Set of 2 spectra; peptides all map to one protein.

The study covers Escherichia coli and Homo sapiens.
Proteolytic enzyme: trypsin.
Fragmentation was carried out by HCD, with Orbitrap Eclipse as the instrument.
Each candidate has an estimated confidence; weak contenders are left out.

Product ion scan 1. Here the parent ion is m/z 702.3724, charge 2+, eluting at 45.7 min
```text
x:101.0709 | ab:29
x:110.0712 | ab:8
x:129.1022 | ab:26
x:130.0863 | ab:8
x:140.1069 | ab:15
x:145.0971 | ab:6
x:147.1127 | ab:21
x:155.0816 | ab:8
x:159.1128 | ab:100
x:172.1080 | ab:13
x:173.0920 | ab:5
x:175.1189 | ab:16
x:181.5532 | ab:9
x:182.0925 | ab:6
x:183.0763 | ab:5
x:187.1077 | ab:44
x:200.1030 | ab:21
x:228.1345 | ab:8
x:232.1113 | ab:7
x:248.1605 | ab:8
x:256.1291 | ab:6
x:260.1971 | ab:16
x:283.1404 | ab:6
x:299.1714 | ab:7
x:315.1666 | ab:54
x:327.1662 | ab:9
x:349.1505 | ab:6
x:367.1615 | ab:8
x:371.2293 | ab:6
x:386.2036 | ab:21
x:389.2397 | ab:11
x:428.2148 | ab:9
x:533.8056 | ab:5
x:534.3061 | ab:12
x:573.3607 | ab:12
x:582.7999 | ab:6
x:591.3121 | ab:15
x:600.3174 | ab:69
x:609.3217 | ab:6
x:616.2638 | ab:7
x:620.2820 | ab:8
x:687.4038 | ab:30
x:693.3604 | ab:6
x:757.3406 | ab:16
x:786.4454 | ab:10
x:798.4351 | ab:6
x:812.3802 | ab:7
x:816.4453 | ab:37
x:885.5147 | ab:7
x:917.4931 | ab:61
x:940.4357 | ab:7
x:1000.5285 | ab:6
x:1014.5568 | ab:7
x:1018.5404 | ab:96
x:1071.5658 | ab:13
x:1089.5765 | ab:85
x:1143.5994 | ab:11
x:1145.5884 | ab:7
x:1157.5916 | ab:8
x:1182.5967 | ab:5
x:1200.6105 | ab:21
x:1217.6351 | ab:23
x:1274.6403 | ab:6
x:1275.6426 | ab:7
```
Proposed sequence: SVQATTENK[Propionyl]ELK
Posterior probability: 90%
Marked peaks: y1 147.1127 | y2 260.1971 | y3 389.2397 | y4 573.3607 | y5 687.4038 | y6 816.4453 | y7 917.4931 | y8 1018.5404 | y9 1089.5765 | y10 1217.6351 | y10(2+) 609.3217 | b2 187.1077 | b3 315.1666 | b4 386.2036 | y1-18 129.1022 | y1-17 130.0863 | y3-18 371.2293 | y6-18 798.4351 | y8-18 1000.5285 | y9-18 1071.5658 | y10-17 1200.6105 | y10-18(2+) 600.3174 | a2 159.1128 | p-18(2+) 693.3604 | internal AT-28 145.0971 | internal AT-18 155.0816 | internal QA-28 172.1080 | internal AT 173.0920 | internal QA 200.1030 | internal VQ 228.1345 | internal NK[Propionyl] 299.1714 | internal ENK[Propionyl] 428.2148 | imm. Q 101.0709

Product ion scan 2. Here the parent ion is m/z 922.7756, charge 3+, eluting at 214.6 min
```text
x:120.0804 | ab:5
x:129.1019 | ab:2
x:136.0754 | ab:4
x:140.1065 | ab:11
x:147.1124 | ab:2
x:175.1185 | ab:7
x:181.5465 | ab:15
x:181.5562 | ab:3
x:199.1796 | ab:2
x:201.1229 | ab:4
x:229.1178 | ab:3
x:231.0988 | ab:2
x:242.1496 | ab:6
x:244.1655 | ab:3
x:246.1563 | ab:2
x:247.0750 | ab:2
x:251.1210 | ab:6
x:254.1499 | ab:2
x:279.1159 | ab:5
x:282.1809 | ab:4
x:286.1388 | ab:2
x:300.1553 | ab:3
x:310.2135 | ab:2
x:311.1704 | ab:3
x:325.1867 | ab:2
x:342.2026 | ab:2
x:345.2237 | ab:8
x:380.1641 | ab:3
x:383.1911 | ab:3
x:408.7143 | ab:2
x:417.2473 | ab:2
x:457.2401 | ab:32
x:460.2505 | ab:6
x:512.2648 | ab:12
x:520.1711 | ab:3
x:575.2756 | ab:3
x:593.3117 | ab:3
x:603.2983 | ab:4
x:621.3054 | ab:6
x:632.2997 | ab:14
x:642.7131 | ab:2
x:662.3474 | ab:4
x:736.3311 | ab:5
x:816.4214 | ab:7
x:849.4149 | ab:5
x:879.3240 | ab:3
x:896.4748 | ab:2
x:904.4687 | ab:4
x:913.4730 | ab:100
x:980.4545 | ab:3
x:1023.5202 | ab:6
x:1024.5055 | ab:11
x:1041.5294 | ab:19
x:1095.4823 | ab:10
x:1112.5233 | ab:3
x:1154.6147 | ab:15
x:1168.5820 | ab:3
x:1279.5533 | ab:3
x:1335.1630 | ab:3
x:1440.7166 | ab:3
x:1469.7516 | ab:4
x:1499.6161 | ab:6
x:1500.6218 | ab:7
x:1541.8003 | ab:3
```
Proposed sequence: MFTAGIDLMDMASDILQPK[Propionyl]GDDVAR
Posterior probability: 90%
Marked peaks: y1 175.1185 | y2 246.1563 | y3 345.2237 | y4 460.2505 | y5 575.2756 | y6 632.2997 | y7 816.4214 | y7(2+) 408.7143 | y8 913.4730 | y8(2+) 457.2401 | y9 1041.5294 | y10 1154.6147 | y13 1469.7516 | b2 279.1159 | b3 380.1641 | b6 621.3054 | b7 736.3311 | b8 849.4149 | b9 980.4545 | b10 1095.4823 | b14 1499.6161 | y9-18 1023.5202 | y9-17 1024.5055 | y9-18(2+) 512.2648 | b6-18 603.2983 | b12-18 1279.5533 | a2 251.1210 | a6 593.3117 | internal ID-28 201.1229 | internal ID 229.1178 | internal LQ 242.1496 | internal MD 247.0750 | internal PK[Propionyl] 282.1809 | internal GID 286.1388 | internal IDL 342.2026 | imm. F 120.0804 | b14+i 1500.6218

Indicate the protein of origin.
Delta(3,5)-Delta(2,4)-dienoyl-CoA isomerase, mitochondrial (ECH1, Q13011, Homo sapiens).

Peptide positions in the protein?
MFTAGIDLMDMASDILQPKGDDVAR (113-137), SVQATTENKELK (310-321).

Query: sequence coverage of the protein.
The coverage comes to 37 of 328 residues, or 11%.